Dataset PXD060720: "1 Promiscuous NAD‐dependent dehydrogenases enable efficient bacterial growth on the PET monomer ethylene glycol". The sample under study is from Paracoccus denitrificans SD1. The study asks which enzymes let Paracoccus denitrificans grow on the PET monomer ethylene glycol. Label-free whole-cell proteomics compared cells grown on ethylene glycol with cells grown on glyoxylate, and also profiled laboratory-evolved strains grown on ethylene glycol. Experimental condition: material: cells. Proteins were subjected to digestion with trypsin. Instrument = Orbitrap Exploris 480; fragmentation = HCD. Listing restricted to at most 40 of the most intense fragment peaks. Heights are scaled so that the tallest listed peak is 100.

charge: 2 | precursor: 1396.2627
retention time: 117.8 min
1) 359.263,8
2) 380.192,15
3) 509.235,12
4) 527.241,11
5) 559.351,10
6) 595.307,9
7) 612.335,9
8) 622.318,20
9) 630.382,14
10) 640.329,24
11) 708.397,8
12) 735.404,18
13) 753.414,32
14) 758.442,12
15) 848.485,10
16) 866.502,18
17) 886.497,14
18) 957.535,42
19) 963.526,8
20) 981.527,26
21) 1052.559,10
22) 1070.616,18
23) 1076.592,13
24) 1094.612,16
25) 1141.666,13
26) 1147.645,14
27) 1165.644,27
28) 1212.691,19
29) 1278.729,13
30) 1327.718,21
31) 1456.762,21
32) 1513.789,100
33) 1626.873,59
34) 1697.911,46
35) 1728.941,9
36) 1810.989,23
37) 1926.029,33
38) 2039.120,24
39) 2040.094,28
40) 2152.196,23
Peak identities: y3 +VLK = 359.26, y5 +AE = 559.35, y6 +A = 630.38, y7 +Q = 758.44, y8 +Q = 886.50, y9 +A = 957.54, y10 +I = 1070.62, y11 +A = 1141.67, y12 +A = 1212.69, y13 +D = 1327.72, y14 +E = 1456.76, y15 +G = 1513.79, y16 +L = 1626.87, y17 +A = 1697.91, y18 +L = 1810.99, y19 +D = 1926.03, y19 2+ = 963.53, y20 +L = 2039.12, y21 +L = 2152.20, y21 2+ = 1076.59, b6 = 527.24, b7 +I = 640.33, b8 +L = 753.41, b9 +L = 866.50, b10 +D = 981.53, b11 +L = 1094.61, b12 +A = 1165.64, b13 +L = 1278.73, b5-H2O = 380.19, b6-H2O = 509.24, b7-H2O = 622.32, b8-H2O = 735.40, b9-H2O = 848.49, b12-H2O = 1147.65, a7 = 612.34
Putative peptide: GGPSVEILLDLALGEDAAIAQQAAEVLK (confidence 99%)
PTMs: none; Calculated mass: 2790.5015 Da; Share of listed intensity explained: 93%; Backbone bonds with an ion: 19 of 27; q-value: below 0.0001; Protein match: Aconitase (Pden_4567, A1BAT6); Order not shown by the fragments: G1-E6, A24-E25, V26-K28